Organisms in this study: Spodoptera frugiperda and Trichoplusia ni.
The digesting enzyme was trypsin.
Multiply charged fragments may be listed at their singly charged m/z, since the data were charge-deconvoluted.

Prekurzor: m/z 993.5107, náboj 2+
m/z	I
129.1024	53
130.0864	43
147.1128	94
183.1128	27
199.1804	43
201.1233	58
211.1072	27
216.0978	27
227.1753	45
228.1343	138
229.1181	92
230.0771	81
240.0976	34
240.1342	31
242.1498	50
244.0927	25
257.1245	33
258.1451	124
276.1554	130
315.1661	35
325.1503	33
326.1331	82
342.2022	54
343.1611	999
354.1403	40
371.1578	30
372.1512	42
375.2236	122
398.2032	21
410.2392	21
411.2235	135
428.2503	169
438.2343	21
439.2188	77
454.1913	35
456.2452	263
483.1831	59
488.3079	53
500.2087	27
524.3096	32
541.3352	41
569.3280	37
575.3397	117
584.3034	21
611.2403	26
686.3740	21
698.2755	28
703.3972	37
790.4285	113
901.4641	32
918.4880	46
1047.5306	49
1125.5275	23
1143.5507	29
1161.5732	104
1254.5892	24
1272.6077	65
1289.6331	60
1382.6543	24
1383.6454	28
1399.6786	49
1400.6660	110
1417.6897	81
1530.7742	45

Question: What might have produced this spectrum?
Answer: LNDLIQQNEQSQSLVEK
Probability correct: 99%
Also possible: n/a

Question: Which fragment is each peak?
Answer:
343.1611 b3
456.2452 b4
428.2503 a4
228.1343 b2
276.1554 y2
258.1451 y2-H2O
375.2236 y3
575.3397 y5
790.4285 y7
1400.6660 y12-NH3
1161.5732 y10
147.1128 y1
229.1181 int(DL)
326.1331 b3-NH3
230.0771 int(ND)
1417.6897 y12
439.2188 b4-NH3
1272.6077 y11-NH3
1289.6331 y11
201.1233 int(SL)
342.2022 int(DLI)
488.3079 y4
129.1024 y1-H2O
242.1498 int(IQ)
1399.6786 y12-H2O
1047.5306 y9
918.4880 y8
227.1753 int(LI)
1530.7742 y13
199.1804 int(LI-CO)
130.0864 y1-NH3
372.1512 int(QNE)
541.3352 a5
354.1403 int(QNE-H2O)
569.3280 b5
703.3972 y6
315.1661 a3
257.1245 int(QQ)
325.1503 b3-H2O
901.4641 y8-NH3
500.2087 int(QQNE)
183.1128 int(SL-H2O)
216.0978 int(QS)
211.1072 b2-NH3
244.0927 int(NE)
438.2343 b4-H2O
686.3740 y6-NH3

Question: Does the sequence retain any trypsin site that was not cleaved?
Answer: There are none.

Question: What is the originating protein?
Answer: Ribosome-binding protein 1 isoform X1 (LOC118275350, A0A9R0DQW3, Spodoptera frugiperda), residues 780 to 796 (not unique: other genes encoding it, 1).

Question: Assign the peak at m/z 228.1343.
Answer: The ion b2 accounts for m/z 228.1343: the first 2 residues (LN), charge 1+.

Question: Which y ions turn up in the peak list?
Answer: y1, y2, y3, y4, y5, y6, y7, y8, y9, y10, y11, y12 and y13.